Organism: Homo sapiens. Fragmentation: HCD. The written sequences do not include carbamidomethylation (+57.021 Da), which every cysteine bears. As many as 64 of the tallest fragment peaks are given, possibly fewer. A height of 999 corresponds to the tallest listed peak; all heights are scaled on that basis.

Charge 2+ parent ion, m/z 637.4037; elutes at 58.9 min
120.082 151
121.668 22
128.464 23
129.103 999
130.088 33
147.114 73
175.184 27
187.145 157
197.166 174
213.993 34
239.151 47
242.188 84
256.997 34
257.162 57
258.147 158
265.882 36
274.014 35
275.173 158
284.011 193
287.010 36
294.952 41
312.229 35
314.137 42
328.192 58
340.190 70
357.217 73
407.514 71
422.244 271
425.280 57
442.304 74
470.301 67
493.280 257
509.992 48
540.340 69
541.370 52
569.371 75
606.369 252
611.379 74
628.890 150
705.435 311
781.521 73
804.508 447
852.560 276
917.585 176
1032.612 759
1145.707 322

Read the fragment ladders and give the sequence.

Neutral precursor mass: 1272.793 Da, from m/z 637.4037 at charge 2+.

Stepping through the y ions from the C-terminus, beginning from water plus a proton (19.018):
y1 147.114: +128.096 = K
y2 275.173: +128.059 = Q
y3 422.244: +147.071 = F
y4 493.280: +71.036 = A
y5 606.369: +113.089 = L/I
y6 705.435: +99.066 = V
y7 804.508: +99.073 = V
y8 917.585: +113.077 = L/I
y9 1032.612: +115.027 = D
y10 1145.707: +113.095 = L/I
From the final y ion to the whole peptide (MH+): 128.09 = K

Series: b; read from: N-terminus; start: a proton (1.007):
b2 242.188: +241.181 = possibly K + L/I (order not shown)
b3 357.217: +115.029 = D
b4 470.301: +113.084 = L/I
b5 569.371: +99.070 = V
b7 781.521: +212.150 = possibly L/I + V (order not shown)
b8 852.560: +71.039 = A
The gap from the last b ion to the whole peptide (MH+, less water) is 403.23, which corresponds to a stretch of undetermined residues

The peptide comes out as KIDIVVLAFQK, calculated mass 1272.781 Da. The ladders do not distinguish L from I.

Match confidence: near certain, 99%
Peaks accounted for:
F immonium: 120.082
y_1-H2O: 129.103
y_1-NH3: 130.088
y_1: 147.114
b_2: 242.188
y_2-H2O: 257.162
y_2-NH3: 258.147
y_2: 275.173
internal IVV: 312.229
internal DIV: 328.192
b_3-NH3: 340.190
b_3: 357.217
y_3: 422.244
a_4: 442.304
b_4: 470.301
y_4: 493.280
b_5: 569.371
y_5: 606.369
p-NH3++: 628.890
y_6: 705.435
b_7: 781.521
y_7: 804.508
b_8: 852.560
y_8: 917.585
y_9: 1032.612
y_10: 1145.707